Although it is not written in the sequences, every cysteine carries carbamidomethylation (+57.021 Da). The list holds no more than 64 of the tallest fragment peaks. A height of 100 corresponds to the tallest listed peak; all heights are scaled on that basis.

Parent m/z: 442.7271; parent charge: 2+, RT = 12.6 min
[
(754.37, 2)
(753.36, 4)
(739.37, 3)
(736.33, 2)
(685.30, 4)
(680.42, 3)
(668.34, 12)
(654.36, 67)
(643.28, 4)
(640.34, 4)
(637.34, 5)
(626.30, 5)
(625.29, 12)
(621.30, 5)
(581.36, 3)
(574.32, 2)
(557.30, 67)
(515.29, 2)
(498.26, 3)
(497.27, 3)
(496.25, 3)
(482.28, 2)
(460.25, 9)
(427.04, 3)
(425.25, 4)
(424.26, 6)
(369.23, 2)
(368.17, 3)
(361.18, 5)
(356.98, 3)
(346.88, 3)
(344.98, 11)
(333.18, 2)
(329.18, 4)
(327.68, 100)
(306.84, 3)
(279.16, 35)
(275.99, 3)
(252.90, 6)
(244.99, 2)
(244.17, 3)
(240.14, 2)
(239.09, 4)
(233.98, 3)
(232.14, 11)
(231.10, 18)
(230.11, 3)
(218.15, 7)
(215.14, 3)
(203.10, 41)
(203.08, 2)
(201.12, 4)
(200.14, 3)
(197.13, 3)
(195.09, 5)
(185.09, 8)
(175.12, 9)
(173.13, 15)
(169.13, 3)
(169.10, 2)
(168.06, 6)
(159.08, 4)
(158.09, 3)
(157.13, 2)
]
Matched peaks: 158.09 is y(1)-NH3, 169.13 is internal PV-CO, 175.12 is y(1), 197.13 is internal PV, 203.10 is a(2), 231.10 is b(2), 232.14 is y(2), 279.16 is y(5)²⁺, 327.68 is y(6)²⁺, 361.18 is y(3), 460.25 is y(4), 557.30 is y(5), 654.36 is y(6)
Putative peptide: TEPPVEGR [0.99]
Calculated monoisotopic mass: 883.4399 Da; Bond coverage: 6 of 7; Observed mass: 883.440 Da

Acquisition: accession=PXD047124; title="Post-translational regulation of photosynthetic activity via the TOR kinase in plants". Organism of origin: Nicotiana benthamiana. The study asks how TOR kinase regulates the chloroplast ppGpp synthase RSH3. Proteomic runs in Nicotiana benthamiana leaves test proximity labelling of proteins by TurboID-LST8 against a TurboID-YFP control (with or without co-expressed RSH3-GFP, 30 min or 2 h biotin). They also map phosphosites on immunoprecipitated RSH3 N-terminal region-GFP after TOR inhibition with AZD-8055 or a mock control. Proteins were subjected to digestion with trypsin. Run on Q Exactive, fragmented with HCD.